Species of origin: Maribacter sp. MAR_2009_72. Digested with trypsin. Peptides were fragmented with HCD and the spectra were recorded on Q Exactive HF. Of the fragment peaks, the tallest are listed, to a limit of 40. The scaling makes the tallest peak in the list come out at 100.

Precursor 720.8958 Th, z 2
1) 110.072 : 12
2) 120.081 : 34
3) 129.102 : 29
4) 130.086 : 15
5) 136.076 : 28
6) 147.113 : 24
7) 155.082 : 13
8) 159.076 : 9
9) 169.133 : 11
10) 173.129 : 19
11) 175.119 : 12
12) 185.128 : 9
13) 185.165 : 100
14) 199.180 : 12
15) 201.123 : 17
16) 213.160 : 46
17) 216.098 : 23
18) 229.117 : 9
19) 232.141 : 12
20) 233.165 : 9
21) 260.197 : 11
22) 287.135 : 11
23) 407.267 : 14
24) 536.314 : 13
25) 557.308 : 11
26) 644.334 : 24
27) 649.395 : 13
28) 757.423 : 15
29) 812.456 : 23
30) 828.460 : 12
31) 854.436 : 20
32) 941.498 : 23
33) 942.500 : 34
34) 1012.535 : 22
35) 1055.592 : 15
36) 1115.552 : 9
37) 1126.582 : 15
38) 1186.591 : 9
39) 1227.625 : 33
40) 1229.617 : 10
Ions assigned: a2 173.129, y1 175.119, b2 201.123, y2 232.141, y5 557.308, y6 644.334, y7 757.423, y8 828.460, y9 942.500, y10 1055.592
What it could be:
  SLNALNAISPIDGR (0.99)
PTMs: none | Calculated monoisotopic mass: 1439.7732 Da | Error: +2.6 ppm | Share of listed intensity explained: 22% | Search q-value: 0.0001 | Measured neutral mass: 1439.777 Da | Stretches of unproven order: S1-L2, N3-A4, P10-D12